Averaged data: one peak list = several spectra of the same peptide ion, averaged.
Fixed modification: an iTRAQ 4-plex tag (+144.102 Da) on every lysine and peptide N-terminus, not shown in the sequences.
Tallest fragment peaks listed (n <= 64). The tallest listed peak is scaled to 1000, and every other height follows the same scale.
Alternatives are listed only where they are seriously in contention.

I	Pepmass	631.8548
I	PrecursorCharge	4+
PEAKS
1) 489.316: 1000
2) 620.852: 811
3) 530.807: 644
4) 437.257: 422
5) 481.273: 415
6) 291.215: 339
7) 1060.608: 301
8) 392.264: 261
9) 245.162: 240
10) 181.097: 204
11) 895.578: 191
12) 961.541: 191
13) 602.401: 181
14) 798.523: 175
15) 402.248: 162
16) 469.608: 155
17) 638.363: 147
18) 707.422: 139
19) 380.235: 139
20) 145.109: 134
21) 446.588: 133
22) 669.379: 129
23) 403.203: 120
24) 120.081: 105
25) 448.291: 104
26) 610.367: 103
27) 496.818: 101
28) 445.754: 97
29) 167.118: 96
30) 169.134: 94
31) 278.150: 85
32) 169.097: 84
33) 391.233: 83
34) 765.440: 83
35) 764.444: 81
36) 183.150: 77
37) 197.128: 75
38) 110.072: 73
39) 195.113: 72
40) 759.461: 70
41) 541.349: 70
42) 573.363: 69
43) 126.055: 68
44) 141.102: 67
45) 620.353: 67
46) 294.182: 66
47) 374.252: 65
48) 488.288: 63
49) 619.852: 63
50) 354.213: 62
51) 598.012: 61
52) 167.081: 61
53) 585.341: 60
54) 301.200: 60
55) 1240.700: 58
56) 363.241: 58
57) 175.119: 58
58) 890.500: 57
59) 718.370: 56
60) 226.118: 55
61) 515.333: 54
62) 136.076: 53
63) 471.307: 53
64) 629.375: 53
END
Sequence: LKNDMAVPT(+79.97)PPPPPVLPTK - 99%
Modifications: phosphorylation on T9
Elemental formula: C105[13C]9H191N25[15N]3O31PS
Matched intensity: 67%
From protein: Mediator of RNA polymerase II transcription subunit 15 (Med15, Q924H2)
Order taken from the database: L1-D4, P8-P10, P14-V15
Peak identities: intact tag 145.109, int. PP-CO 167.118, int. VP-CO 169.134, int. PP 195.113, int. VP 197.128, y3²⁺ 245.162, y1 291.215, int. PPV 294.182, y2-H2O 374.252, b4²⁺ 380.235, int. PPPV 391.233, y2 392.264, b5²⁺ 445.754, y7²⁺ 448.291, y3-H2O 471.307, b6²⁺ 481.273, int. PPPPV 488.288, y3 489.316, y8²⁺ 496.818, b7²⁺ 530.807, int. PPPPPV 585.341, y4 602.401, b9-H3PO4²⁺ 620.852, b10-H3PO4²⁺ 669.379, b10²⁺ 718.370, b4 759.461, y6 798.523, b5 890.500, y7 895.578, b6 961.541, b7 1060.608, b9-H3PO4 1240.700

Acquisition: Sample origin: Mus musculus. Fragmentation: HCD.